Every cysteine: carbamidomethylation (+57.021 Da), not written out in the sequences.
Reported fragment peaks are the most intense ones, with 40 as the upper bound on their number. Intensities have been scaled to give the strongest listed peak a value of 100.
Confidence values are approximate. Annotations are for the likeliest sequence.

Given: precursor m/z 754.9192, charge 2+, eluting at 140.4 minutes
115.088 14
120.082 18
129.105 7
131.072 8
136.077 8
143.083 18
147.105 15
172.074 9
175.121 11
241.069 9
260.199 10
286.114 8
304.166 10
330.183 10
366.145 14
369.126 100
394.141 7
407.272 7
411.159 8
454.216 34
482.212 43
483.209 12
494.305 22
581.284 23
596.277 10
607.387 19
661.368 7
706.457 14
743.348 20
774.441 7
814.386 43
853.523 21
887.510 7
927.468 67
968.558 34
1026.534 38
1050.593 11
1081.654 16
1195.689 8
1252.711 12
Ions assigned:
115.088,a_2
120.082,immonium F
129.105,y_1-H2O
143.083,b_2
260.199,y_2
407.272,y_3
494.305,y_4
607.387,y_5
706.457,y_6
853.523,y_7
968.558,y_8
1081.654,y_9
1195.689,y_10
1252.711,y_11
Top hit: AANGNLDFVLSFLK
Posterior probability: 99%
Mods: none
Mass error: +13.5 ppm
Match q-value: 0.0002
Source protein: Leucine-rich PPR motif-containing protein, mitochondrial (LRPPRC, P42704)
Position in protein: 516-529
Taxon: Homo sapiens
Cleavage: one end was not made by the enzyme
Residues the ladder does not order: L13-K14

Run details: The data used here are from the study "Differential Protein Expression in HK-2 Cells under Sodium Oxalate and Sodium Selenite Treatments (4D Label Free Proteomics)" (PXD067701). Derived from Homo sapiens. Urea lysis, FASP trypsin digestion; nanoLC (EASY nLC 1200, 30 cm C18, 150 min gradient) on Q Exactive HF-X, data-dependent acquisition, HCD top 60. Enzymatic digestion was performed using trypsin. Peptide fragmentation: HCD.